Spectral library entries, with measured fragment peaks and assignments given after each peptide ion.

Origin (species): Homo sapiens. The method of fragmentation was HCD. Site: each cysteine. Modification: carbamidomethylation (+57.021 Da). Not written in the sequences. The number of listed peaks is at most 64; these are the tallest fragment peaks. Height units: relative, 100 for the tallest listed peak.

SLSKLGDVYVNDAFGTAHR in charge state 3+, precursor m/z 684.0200
m_z = 102.06, relInt = 13
m_z = 110.07, relInt = 12, annotation = Imm-H
m_z = 120.08, relInt = 47, annotation = Imm-F
m_z = 129.10, relInt = 24
m_z = 133.09, relInt = 100
m_z = 136.08, relInt = 55, annotation = Imm-Y
m_z = 137.12, relInt = 19
m_z = 143.12, relInt = 14, annotation = int LG-CO
m_z = 145.10, relInt = 17, annotation = int TA-CO
m_z = 147.11, relInt = 10
m_z = 155.13, relInt = 13
m_z = 171.11, relInt = 21, annotation = int LG
m_z = 173.09, relInt = 15, annotation = int TA
m_z = 173.13, relInt = 15, annotation = a2
m_z = 175.12, relInt = 26, annotation = y1
m_z = 177.11, relInt = 36
m_z = 186.09, relInt = 15
m_z = 187.11, relInt = 17
m_z = 201.12, relInt = 11, annotation = b2
m_z = 235.14, relInt = 14, annotation = int VY-CO
m_z = 257.12, relInt = 12
m_z = 263.14, relInt = 19, annotation = int VY
m_z = 265.12, relInt = 16
m_z = 272.12, relInt = 15, annotation = int GDV
m_z = 286.14, relInt = 84, annotation = int LGD
m_z = 312.18, relInt = 13, annotation = y2
m_z = 322.19, relInt = 13
m_z = 355.07, relInt = 15
m_z = 357.21, relInt = 45
m_z = 359.03, relInt = 13
m_z = 383.22, relInt = 13, annotation = y3
m_z = 385.21, relInt = 25, annotation = int LGDV
m_z = 415.25, relInt = 43
m_z = 429.09, relInt = 30
m_z = 435.19, relInt = 12, annotation = int GDVY
m_z = 494.73, relInt = 17, annotation = y9 2+
m_z = 520.28, relInt = 16
m_z = 523.77, relInt = 11
m_z = 534.25, relInt = 14
m_z = 541.29, relInt = 50, annotation = y5
m_z = 544.27, relInt = 24, annotation = y10 2+
m_z = 548.27, relInt = 20
m_z = 625.80, relInt = 65, annotation = y11 2+
m_z = 646.37, relInt = 13
m_z = 647.36, relInt = 20
m_z = 649.81, relInt = 11
m_z = 675.33, relInt = 30, annotation = y12 2+
m_z = 677.33, relInt = 11
m_z = 688.35, relInt = 45, annotation = y6
m_z = 692.36, relInt = 12
m_z = 732.85, relInt = 25, annotation = y13 2+
m_z = 759.39, relInt = 34, annotation = y7
m_z = 761.36, relInt = 43, annotation = y14 2+
m_z = 771.38, relInt = 21
m_z = 809.39, relInt = 11, annotation = y15-NH3 2+
m_z = 817.90, relInt = 80, annotation = y15 2+
m_z = 848.39, relInt = 10
m_z = 874.41, relInt = 25, annotation = y8
m_z = 876.41, relInt = 13
m_z = 878.42, relInt = 16
m_z = 950.44, relInt = 10
m_z = 988.46, relInt = 90, annotation = y9
m_z = 1087.53, relInt = 49, annotation = y10
m_z = 1250.59, relInt = 47, annotation = y11
ID confidence: 99%

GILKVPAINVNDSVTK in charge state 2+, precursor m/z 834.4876
m_z = 143.12, relInt = 3, annotation = a2
m_z = 147.11, relInt = 3, annotation = y1
m_z = 169.10, relInt = 2, annotation = int PA
m_z = 171.11, relInt = 6, annotation = b2
m_z = 173.09, relInt = 1
m_z = 175.12, relInt = 2
m_z = 183.15, relInt = 3
m_z = 187.14, relInt = 3
m_z = 215.14, relInt = 4
m_z = 242.19, relInt = 21, annotation = int LK
m_z = 248.16, relInt = 4, annotation = y2
m_z = 256.17, relInt = 1
m_z = 284.20, relInt = 9, annotation = b3
m_z = 290.15, relInt = 3
m_z = 296.16, relInt = 1
m_z = 298.14, relInt = 2
m_z = 378.22, relInt = 1
m_z = 412.29, relInt = 9, annotation = b4
m_z = 434.26, relInt = 4, annotation = y4
m_z = 483.36, relInt = 7, annotation = a5
m_z = 493.35, relInt = 11, annotation = b5-H2O
m_z = 495.29, relInt = 2, annotation = int PAINV
m_z = 511.36, relInt = 51, annotation = b5
m_z = 579.32, relInt = 4, annotation = y11 2+
m_z = 606.32, relInt = 3
m_z = 663.33, relInt = 4, annotation = y6
m_z = 678.84, relInt = 3
m_z = 692.89, relInt = 3, annotation = y13 2+
m_z = 724.36, relInt = 4
m_z = 749.43, relInt = 2, annotation = y14 2+
m_z = 762.39, relInt = 3, annotation = y7
m_z = 769.85, relInt = 1
m_z = 792.53, relInt = 2, annotation = b8
m_z = 805.40, relInt = 2
m_z = 826.42, relInt = 5
m_z = 876.45, relInt = 9, annotation = y8
m_z = 892.45, relInt = 3
m_z = 910.47, relInt = 2
m_z = 921.44, relInt = 3
m_z = 989.52, relInt = 3, annotation = y9
m_z = 997.58, relInt = 5
m_z = 998.54, relInt = 2
m_z = 1011.51, relInt = 2
m_z = 1038.48, relInt = 2
m_z = 1041.78, relInt = 2
m_z = 1042.12, relInt = 2
m_z = 1066.09, relInt = 2
m_z = 1074.54, relInt = 2
m_z = 1074.77, relInt = 2
m_z = 1095.49, relInt = 1
m_z = 1139.59, relInt = 3
m_z = 1140.58, relInt = 4, annotation = y11-NH3
m_z = 1157.61, relInt = 100, annotation = y11
m_z = 1177.62, relInt = 2
m_z = 1178.61, relInt = 3
m_z = 1217.58, relInt = 3
m_z = 1218.56, relInt = 3
m_z = 1228.56, relInt = 3
m_z = 1253.64, relInt = 4
m_z = 1256.68, relInt = 17, annotation = y12
m_z = 1281.57, relInt = 3
m_z = 1356.69, relInt = 3
m_z = 1384.77, relInt = 3, annotation = y13
m_z = 1409.62, relInt = 1
ID confidence: 99%

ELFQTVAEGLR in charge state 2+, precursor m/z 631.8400
m_z = 101.07, relInt = 9, annotation = Imm-Q
m_z = 102.06, relInt = 5, annotation = a1
m_z = 110.07, relInt = 3
m_z = 120.08, relInt = 100, annotation = Imm-F
m_z = 129.10, relInt = 3
m_z = 136.08, relInt = 7
m_z = 165.10, relInt = 14
m_z = 175.12, relInt = 12, annotation = y1
m_z = 197.13, relInt = 11
m_z = 204.13, relInt = 7
m_z = 207.11, relInt = 4
m_z = 212.10, relInt = 6, annotation = int QT-H2O
m_z = 213.16, relInt = 3
m_z = 215.14, relInt = 62, annotation = a2
m_z = 223.11, relInt = 8
m_z = 225.12, relInt = 8, annotation = b2-H2O
m_z = 230.11, relInt = 4, annotation = int QT
m_z = 233.16, relInt = 5, annotation = int LF-CO
m_z = 243.13, relInt = 39, annotation = b2
m_z = 244.17, relInt = 3
m_z = 251.10, relInt = 4
m_z = 259.11, relInt = 4
m_z = 261.16, relInt = 3, annotation = int LF
m_z = 272.17, relInt = 7
m_z = 276.05, relInt = 4
m_z = 276.13, relInt = 28, annotation = int FQ
m_z = 300.06, relInt = 4
m_z = 304.04, relInt = 4
m_z = 305.18, relInt = 12
m_z = 328.20, relInt = 3, annotation = y3-NH3
m_z = 339.08, relInt = 4
m_z = 344.20, relInt = 3
m_z = 345.22, relInt = 22, annotation = y3
m_z = 359.17, relInt = 7, annotation = int FQT-H2O
m_z = 372.19, relInt = 7, annotation = b3-H2O
m_z = 373.06, relInt = 3
m_z = 377.18, relInt = 5, annotation = int FQT
m_z = 389.22, relInt = 5, annotation = int LFQ
m_z = 390.20, relInt = 4, annotation = b3
m_z = 418.27, relInt = 11
m_z = 428.24, relInt = 10, annotation = y8-H2O 2+
m_z = 430.09, relInt = 14
m_z = 448.09, relInt = 11
m_z = 474.27, relInt = 16, annotation = y4
m_z = 493.26, relInt = 5
m_z = 501.77, relInt = 5, annotation = y9-H2O 2+
m_z = 502.27, relInt = 6, annotation = y9-NH3 2+
m_z = 517.34, relInt = 8
m_z = 519.13, relInt = 12
m_z = 545.30, relInt = 56, annotation = y5
m_z = 583.29, relInt = 8
m_z = 601.30, relInt = 5, annotation = b5-H2O
m_z = 644.37, relInt = 41, annotation = y6
m_z = 727.41, relInt = 4, annotation = y7-H2O
m_z = 743.51, relInt = 6
m_z = 745.42, relInt = 89, annotation = y7
m_z = 855.47, relInt = 8, annotation = y8-H2O
m_z = 856.46, relInt = 20, annotation = y8-NH3
m_z = 871.56, relInt = 3
m_z = 873.48, relInt = 47, annotation = y8
m_z = 985.51, relInt = 3
m_z = 1002.53, relInt = 3, annotation = y9-H2O
m_z = 1003.52, relInt = 4, annotation = y9-NH3
m_z = 1020.55, relInt = 35, annotation = y9
ID confidence: 99%